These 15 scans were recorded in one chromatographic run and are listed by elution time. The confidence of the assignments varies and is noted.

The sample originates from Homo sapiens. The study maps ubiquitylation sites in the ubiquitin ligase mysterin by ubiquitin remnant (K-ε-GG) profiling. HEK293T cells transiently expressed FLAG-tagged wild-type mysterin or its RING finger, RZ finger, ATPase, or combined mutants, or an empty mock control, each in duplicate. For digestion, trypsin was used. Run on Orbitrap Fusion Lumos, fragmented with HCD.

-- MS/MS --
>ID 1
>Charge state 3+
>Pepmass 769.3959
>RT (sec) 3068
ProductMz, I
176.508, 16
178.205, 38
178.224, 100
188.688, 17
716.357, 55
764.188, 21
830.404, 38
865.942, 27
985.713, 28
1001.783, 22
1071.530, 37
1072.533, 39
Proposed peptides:
* QHVIDGEK(gg)TIIQNPTDQQK [tentative]
Ion assignments:
| m/z | ion |
|---|---|
| 716.36 | y6 |
| 830.40 | y7 +N |
| 1071.53 | y9 +IQ |
| 1072.53 | y9 isotope |

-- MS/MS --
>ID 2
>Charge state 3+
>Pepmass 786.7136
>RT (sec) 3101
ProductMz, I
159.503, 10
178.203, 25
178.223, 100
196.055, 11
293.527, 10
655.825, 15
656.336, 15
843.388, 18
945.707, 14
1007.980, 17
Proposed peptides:
* TK(gg)EQFGQDGPITVHC(cam)SAGVGR [tentative]
Ion assignments:
| m/z | ion |
|---|---|
| 843.39 | y8 |
| 655.83 | y13++ |
| 1007.98 | y19++ |

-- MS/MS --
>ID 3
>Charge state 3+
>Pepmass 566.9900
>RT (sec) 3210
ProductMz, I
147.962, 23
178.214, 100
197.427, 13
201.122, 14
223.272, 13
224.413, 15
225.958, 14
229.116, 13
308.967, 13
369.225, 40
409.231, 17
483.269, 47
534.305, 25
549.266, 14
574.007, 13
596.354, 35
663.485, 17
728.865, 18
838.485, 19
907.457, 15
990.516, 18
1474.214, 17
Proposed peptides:
* VKEYK(gg)VEILNPPR [tentative]
* VK(gg)EYKVEILNPPR [tentative]
These differ only in where the modification sits.
Ion assignments for the first candidate:
| m/z | ion |
|---|---|
| 369.23 | y3 +PPR |
| 483.27 | y4 +N |
| 596.35 | y5 +L |
| 838.49 | y7 +EI |

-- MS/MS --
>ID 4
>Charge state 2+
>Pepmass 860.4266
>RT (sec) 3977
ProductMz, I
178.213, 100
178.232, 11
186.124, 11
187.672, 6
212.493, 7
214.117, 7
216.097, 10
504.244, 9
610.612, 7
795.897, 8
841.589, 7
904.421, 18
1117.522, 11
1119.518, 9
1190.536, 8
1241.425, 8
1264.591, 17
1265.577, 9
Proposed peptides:
* NVK(gg)FNVWDVGGQDK [good]
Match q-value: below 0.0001
Ion assignments:
| m/z | ion |
|---|---|
| 504.24 | y5 |
| 904.42 | y8 +WDV |
| 1264.59 | y11 +FNV |
| 214.12 | b2 +NV |
| 1117.52 | b8 |
| 186.12 | a2 |

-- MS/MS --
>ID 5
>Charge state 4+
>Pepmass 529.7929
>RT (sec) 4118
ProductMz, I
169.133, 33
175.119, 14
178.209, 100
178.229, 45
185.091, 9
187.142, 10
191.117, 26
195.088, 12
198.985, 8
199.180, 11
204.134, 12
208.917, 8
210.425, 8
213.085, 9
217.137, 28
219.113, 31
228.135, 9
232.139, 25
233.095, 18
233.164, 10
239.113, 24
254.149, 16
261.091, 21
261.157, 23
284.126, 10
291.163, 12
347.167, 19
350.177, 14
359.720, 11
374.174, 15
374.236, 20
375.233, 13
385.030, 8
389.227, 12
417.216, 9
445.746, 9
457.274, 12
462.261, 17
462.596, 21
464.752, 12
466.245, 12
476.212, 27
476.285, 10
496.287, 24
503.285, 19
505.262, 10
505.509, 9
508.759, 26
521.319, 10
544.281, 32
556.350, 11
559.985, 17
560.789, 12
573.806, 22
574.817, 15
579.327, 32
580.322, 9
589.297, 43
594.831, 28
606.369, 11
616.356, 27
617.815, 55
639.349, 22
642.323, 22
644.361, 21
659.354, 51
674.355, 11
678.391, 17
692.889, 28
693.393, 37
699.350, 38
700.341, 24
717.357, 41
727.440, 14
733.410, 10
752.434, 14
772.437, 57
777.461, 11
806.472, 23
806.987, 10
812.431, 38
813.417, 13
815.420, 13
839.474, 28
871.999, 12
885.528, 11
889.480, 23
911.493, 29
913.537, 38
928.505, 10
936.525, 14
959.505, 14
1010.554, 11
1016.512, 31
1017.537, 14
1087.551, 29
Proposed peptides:
* IMEMSAK(gg)GIKPVTLELGGK [firm]
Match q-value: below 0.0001
Ion assignments:
| m/z | ion |
|---|---|
| 204.13 | y2 +GK |
| 261.16 | y3 +G |
| 374.24 | y4 +L |
| 503.29 | y5 +E |
| 616.36 | y6 +L |
| 913.54 | y9 +PVT |
| 457.27 | y9++ |
| 521.32 | y10++ +K |
| 606.37 | y12++ +GI |
| 727.44 | y13++ +K(gg) |
| 806.47 | y15++ +SA |
| 872.00 | y16++ +M |
| 936.53 | y17++ +E |
| 374.17 | b3 +IME |
| 928.51 | b16++ |
| 642.32 | b11-NH3++ |
| 217.14 | a2 |

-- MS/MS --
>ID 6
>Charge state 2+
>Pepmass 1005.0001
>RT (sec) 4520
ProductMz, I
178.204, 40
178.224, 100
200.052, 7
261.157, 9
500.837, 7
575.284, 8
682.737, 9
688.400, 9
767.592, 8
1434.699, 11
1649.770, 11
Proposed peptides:
* LFVSGAC(cam)DASAK(gg)LWDVR [tentative]
Ion assignments:
| m/z | ion |
|---|---|
| 575.28 | y4 |
| 1649.77 | y14 |
| 261.16 | b2 +LF |
| 1434.70 | b13 |

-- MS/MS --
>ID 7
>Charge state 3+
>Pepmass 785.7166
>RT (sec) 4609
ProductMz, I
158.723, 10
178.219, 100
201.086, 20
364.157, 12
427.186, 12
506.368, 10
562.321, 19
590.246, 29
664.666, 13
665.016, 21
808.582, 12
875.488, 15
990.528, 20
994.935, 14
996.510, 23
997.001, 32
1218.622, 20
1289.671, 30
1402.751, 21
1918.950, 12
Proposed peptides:
* EAYPEEAYIADLDAK(gg)SGASLK [good]
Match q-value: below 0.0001
Ion assignments:
| m/z | ion |
|---|---|
| 562.32 | y6 |
| 875.49 | y8 +AK(gg) |
| 990.53 | y9 +D |
| 1218.62 | y11 +DL |
| 1289.67 | y12 +A |
| 1402.75 | y13 +I |
| 996.51 | y18++ |
| 664.67 | y18+++ |
| 201.09 | b2 +EA |
| 364.16 | b3 +Y |
| 590.25 | b5 +PE |

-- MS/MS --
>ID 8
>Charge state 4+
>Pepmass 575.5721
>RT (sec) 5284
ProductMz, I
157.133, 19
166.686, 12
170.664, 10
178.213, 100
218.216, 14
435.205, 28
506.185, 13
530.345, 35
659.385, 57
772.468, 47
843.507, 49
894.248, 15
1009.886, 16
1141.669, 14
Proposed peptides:
* IADFQDVLKEPSIALEK(gg)LR [tentative]
Ion assignments:
| m/z | ion |
|---|---|
| 530.35 | y3 +K(gg)LR |
| 659.39 | y4 +E |
| 772.47 | y5 +L |
| 843.51 | y6 +A |
| 157.13 | a2 |
| 506.19 | DFQD internal |

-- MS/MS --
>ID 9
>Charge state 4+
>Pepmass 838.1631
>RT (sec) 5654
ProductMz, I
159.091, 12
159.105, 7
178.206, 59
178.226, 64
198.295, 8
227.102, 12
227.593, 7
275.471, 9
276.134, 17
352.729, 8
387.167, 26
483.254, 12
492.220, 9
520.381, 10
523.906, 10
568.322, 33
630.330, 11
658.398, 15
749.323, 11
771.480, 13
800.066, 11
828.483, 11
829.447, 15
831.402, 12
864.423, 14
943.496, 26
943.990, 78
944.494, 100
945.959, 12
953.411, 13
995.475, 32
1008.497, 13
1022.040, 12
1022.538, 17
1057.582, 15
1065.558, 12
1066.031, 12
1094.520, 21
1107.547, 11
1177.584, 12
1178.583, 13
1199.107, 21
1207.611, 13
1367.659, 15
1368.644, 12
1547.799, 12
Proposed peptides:
* QFQFTDWPEQGVPK(gg)TGEGFIDFIGQVHK [good]
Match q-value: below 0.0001
Ion assignments:
| m/z | ion |
|---|---|
| 568.32 | y5 |
| 828.48 | y7 +FI |
| 943.50 | y8 +D |
| 1547.80 | y14 |
| 943.99 | y16++ +PK(gg) |
| 1022.04 | y18++ +GV |
| 1199.11 | y21++ +PEQ |
| 276.13 | b2 +QF |
| 953.41 | b7 |
| 387.17 | b3-NH3 |
| 749.32 | b6-H2O |
| 159.09 | Imm-W |
| 944.49 | y16++ isotope |
| 1022.54 | y18++ isotope |

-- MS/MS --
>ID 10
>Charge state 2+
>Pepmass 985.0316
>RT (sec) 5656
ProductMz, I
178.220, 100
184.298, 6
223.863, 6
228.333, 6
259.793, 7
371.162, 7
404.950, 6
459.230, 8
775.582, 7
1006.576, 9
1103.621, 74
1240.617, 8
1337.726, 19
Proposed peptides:
* (ac)-SFLK(gg)SFPPPGPAEGLLR [tentative]
Ion assignments:
| m/z | ion |
|---|---|
| 1006.58 | y10 |
| 1103.62 | y11 +P |
| 1337.73 | y13 +SF |

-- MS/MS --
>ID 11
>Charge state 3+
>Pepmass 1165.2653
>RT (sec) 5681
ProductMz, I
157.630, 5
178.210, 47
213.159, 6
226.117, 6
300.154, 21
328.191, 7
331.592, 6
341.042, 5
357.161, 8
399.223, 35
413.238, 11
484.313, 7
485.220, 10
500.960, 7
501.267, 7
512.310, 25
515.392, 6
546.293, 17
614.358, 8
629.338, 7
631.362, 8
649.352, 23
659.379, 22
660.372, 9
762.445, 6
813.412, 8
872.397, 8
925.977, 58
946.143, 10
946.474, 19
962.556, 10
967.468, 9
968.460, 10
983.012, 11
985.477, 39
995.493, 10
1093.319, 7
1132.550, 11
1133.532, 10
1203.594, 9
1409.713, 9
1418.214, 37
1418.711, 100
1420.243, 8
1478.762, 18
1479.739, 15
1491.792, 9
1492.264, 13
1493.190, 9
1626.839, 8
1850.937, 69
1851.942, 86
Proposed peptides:
* VLDALFPC(cam)VQGGTTAIPGAFGC(cam)GK(gg)TVISQSLSK [good]
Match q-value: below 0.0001
Ion assignments:
| m/z | ion |
|---|---|
| 649.35 | y6 |
| 762.45 | y7 +I |
| 962.56 | y9 +TV |
| 631.36 | y11++ +GK(gg) |
| 1478.76 | y13 +GC(cam) |
| 813.41 | y14++ +F |
| 1850.94 | y17 +PGA |
| 925.98 | y17++ |
| 1418.21 | y27++ |
| 213.16 | b2 +VL |
| 328.19 | b3 +D |
| 399.22 | b4 +A |
| 512.31 | b5 +L |
| 659.38 | b6 +F |
| 1409.71 | y27-NH3++ |
| 1626.84 | b16-NH3 |
| 1851.94 | b19-NH3 |
| 484.31 | a5 |
| 226.12 | PGA internal |
| 300.15 | LDA internal |
| 357.16 | PC(cam)V internal |
| 413.24 | LDAL internal |
| 485.22 | PC(cam)VQ internal |
| 1418.71 | y27++ isotope |

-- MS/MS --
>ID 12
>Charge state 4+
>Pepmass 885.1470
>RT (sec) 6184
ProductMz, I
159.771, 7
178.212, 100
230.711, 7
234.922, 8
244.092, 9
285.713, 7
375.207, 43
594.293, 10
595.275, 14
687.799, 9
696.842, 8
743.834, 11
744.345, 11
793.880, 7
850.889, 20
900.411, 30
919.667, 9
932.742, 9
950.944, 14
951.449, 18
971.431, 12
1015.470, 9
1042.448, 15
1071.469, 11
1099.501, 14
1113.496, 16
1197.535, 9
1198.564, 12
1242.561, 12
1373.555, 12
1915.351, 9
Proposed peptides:
* QDTGPLMK(gg)C(cam)SFEETVDVLMEAAAHGESDPMK [good]
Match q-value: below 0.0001
Ion assignments:
| m/z | ion |
|---|---|
| 375.21 | y3 +PMK |
| 971.43 | y9 |
| 1042.45 | y10 +A |
| 1113.50 | y11 +A |
| 1242.56 | y12 +E |
| 1373.56 | y13 +M |
| 743.83 | y14++ +L |
| 850.89 | y16++ +DV |
| 900.41 | y17++ +V |
| 950.94 | y18++ +T |
| 1015.47 | y19++ +E |
| 244.09 | b2 +QD |
| 1071.47 | y20-NH3++ |
| 594.29 | b6-H2O |
| 595.28 | b6-NH3 |
| 951.45 | y18++ isotope |

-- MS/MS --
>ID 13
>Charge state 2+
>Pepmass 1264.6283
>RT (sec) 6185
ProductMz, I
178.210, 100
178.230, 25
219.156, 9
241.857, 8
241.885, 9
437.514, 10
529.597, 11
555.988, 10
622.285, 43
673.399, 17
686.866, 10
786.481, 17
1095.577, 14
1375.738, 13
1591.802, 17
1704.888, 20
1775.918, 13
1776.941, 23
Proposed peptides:
* (pyro)-QDLPNAMAISEMTDK(gg)LGLQSLR [good]
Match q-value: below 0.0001
Ion assignments:
| m/z | ion |
|---|---|
| 673.40 | y6 |
| 786.48 | y7 +L |
| 1375.74 | y11 |
| 1591.80 | y13 +SE |
| 1704.89 | y14 +I |
| 1775.92 | y15 +A |
| 622.29 | b6 |

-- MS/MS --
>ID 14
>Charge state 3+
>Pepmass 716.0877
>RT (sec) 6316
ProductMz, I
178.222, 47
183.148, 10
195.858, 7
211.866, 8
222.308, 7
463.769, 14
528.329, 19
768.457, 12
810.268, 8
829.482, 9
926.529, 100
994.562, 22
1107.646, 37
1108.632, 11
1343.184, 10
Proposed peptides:
* LGEK(gg)ILPEIIPILEEGLR [good]
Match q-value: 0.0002
Ion assignments:
| m/z | ion |
|---|---|
| 829.48 | y7 |
| 926.53 | y8 +P |
| 463.77 | y8++ |
| 768.46 | b6 |
| 994.56 | b8 +PE |
| 1107.65 | b9 +I |

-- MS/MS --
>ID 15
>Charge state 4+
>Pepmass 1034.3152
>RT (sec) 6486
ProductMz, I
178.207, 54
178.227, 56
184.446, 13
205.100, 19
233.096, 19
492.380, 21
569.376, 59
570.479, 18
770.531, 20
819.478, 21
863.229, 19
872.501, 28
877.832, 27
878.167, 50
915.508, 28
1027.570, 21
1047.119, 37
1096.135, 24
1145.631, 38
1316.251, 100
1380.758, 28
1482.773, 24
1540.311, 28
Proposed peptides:
* TMLELLNQLDGFQPNTQVK(gg)VIAATNRVDILDPALLR [tentative]
Ion assignments:
| m/z | ion |
|---|---|
| 569.38 | y5 |
| 819.48 | y15++ |
| 1096.14 | y19++ |
| 1316.25 | y23++ |
| 877.83 | y23+++ |
| 233.10 | b2 +TM |
| 205.10 | a2 |
| 878.17 | y23+++ isotope |